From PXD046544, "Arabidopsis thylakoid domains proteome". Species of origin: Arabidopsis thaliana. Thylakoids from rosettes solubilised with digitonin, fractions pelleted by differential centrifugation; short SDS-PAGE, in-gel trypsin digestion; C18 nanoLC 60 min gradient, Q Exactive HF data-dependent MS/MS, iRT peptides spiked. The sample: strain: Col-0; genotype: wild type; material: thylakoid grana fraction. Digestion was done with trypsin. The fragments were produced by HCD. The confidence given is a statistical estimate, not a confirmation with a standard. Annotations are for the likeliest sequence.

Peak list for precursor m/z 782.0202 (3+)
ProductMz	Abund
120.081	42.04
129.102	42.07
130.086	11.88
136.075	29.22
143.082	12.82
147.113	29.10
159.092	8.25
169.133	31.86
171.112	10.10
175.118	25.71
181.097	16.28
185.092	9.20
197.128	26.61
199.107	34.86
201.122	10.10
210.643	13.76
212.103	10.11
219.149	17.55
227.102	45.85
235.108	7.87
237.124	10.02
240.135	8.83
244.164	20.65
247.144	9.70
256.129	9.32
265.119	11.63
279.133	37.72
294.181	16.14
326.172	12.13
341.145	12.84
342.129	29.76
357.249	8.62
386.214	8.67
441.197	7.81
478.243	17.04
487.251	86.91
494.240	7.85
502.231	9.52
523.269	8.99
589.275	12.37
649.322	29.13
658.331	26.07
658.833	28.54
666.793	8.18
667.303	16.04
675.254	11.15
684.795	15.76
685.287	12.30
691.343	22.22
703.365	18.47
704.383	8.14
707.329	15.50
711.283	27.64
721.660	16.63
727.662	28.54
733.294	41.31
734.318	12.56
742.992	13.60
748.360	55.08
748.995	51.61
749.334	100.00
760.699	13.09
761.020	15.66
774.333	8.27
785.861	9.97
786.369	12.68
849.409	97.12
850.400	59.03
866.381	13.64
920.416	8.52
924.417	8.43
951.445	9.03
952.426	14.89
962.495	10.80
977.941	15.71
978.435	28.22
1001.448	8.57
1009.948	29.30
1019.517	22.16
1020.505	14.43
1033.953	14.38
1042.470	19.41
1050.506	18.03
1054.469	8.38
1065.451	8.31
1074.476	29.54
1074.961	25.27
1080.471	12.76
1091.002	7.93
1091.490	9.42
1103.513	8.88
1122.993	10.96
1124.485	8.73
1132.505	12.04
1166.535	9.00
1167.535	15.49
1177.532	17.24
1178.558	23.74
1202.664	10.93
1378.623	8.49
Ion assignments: 147.113: y1; 487.251: y5; 691.343: y7; 748.360: y8; 849.409: y9; 962.495: y10; 1019.517: y11; 1166.535: y12; 785.861: y15++; 850.400: y16++; 952.426: y18++; 1009.948: y19++; 1074.476: y20++; 1122.993: y21++; 748.995: y21+++; 197.128: b2; 326.172: b3; 441.197: b4; 774.333: b7; 977.941: b18++; 129.102: y1-H2O; 130.086: y1-NH3; 1378.623: y14-CH4SO; 1001.448: y19-NH3++; 1042.470: y20-CH4SO++; 1065.451: y20-H2O++; 920.416: b17-H2O++; 169.133: a2; 212.103: internal PGG; 341.145: internal PGGE; 342.129: internal PED; 120.081: immonium F; 749.334: y21+++ M+1; 786.369: y15++ M+1; 978.435: b18++ M+1
Suggested sequence: VPEDGFEKEM(+15.99)M(+15.99)GLTGGFPGGEK
Reliability: 0.99
Formula: C101H154N24O36S2; Calculated monoisotopic mass: 2343.0399 Da; Mass error: -0.5 ppm; Matched intensity: 49%; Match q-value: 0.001